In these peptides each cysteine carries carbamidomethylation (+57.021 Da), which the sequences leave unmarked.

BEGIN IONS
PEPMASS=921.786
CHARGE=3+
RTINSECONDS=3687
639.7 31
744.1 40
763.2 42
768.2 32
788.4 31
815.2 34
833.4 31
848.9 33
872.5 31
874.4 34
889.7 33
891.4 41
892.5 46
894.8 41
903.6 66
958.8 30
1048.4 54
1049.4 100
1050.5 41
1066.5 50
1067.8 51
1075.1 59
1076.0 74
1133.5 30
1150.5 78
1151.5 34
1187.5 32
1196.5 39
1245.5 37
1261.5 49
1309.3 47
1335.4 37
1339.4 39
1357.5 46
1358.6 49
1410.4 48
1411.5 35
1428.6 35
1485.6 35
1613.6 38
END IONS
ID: ELEEISERLEEAGGATSAQIEMN(deam)KK (85%) / ELEEISERLEEAGGATSAQ(deam)IEMNKK (10%)
Mods: deamidation on N23 | Theoretical neutral mass: 2762.3280 Da | Explained intensity: 52% | Backbone bonds with an ion: 15 of 24 | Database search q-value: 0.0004 | Precursor neutral mass: 2762.336 Da
Explained peaks for the leading candidate:
- y6, 763.2
- y7, 891.4
- y9, 1049.4
- y10, 1150.5
- y12 2+, 639.7
- y13, 1335.4
- y15 2+, 768.2
- y17 2+, 889.7
- y20 2+, 1076.0
- y22 2+, 1196.5
- y23 2+, 1261.5
- b11, 1357.5
- b12, 1428.6
- b13, 1485.6
- b15, 1613.6
- b22 2+, 1187.5
- b23 2+, 1245.5
- b24 2+, 1309.3
- y9 13C, 1050.5
- y10 13C, 1151.5

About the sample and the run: Proteins were proteolysed with trypsin. The peptide ions were fragmented by CID. Fragments were measured at unit resolution, so match them within 0.5 m/z.